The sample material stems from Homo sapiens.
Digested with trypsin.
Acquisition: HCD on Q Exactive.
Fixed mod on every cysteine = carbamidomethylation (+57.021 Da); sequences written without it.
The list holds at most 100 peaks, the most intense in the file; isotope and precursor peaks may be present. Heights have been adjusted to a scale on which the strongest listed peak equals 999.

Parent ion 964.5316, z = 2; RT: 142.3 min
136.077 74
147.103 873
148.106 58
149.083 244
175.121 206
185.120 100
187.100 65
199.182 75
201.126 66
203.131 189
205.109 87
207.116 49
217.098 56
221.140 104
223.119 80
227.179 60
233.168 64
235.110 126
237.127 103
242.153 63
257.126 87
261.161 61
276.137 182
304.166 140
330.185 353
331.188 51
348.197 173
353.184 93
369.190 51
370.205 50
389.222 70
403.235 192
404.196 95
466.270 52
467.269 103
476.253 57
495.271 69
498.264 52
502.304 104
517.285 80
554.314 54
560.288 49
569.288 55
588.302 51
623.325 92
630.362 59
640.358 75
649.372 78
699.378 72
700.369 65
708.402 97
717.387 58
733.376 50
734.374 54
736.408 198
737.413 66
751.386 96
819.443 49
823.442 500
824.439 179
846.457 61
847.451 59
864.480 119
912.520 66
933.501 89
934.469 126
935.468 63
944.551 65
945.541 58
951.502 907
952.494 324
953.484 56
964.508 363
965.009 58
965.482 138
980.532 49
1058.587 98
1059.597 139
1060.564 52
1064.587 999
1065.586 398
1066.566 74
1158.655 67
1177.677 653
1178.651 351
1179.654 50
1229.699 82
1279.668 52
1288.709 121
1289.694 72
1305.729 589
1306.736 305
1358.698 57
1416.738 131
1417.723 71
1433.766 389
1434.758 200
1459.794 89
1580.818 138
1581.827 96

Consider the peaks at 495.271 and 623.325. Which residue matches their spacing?
The gap equals 128.054 and corresponds to glutamine (Q), which has a residue mass of 128.059.

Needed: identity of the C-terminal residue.
R = arginine.

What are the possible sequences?
1) FSLFQQLIQSSFVVER, very strong

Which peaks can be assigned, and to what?
- y1, 175.121
- internal LI-CO, 199.182
- internal SL, 201.126
- a2, 207.116
- b2-H2O, 217.098
- internal LI, 227.179
- internal LF-CO, 233.168
- b2, 235.110
- internal QL, 242.153
- internal QQ, 257.126
- internal LF, 261.161
- internal FQ, 276.137
- y2, 304.166
- b3-H2O, 330.185
- b3-H2O 13C, 331.188
- b3, 348.197
- internal LFQ, 389.222
- y3, 403.235
- internal FQQ, 404.196
- a4, 467.269
- y8(2+), 476.253
- b4, 495.271
- y4, 502.304
- internal LFQQ, 517.285
- b5, 623.325
- y5, 649.372
- y12-H2O(2+), 708.402
- y12(2+), 717.387
- b6-H2O, 733.376
- y6, 736.408
- y6 13C, 737.413
- b6, 751.386
- y7, 823.442
- y7 13C, 824.439
- b7-H2O, 846.457
- b7, 864.480
- y8-H2O, 933.501
- y8-NH3, 934.469
- y8-NH3 13C, 935.468
- y8, 951.502
- y9, 1064.587
- y9 13C, 1065.586
- y10, 1177.677
- b11, 1279.668
- y11-NH3, 1288.709
- y11, 1305.729
- y11 13C, 1306.736
- y12, 1433.766
- y12 13C, 1434.758

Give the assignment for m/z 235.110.
For m/z 235.110, the assignment is b2: the first 2 residues (FS), charge 1+.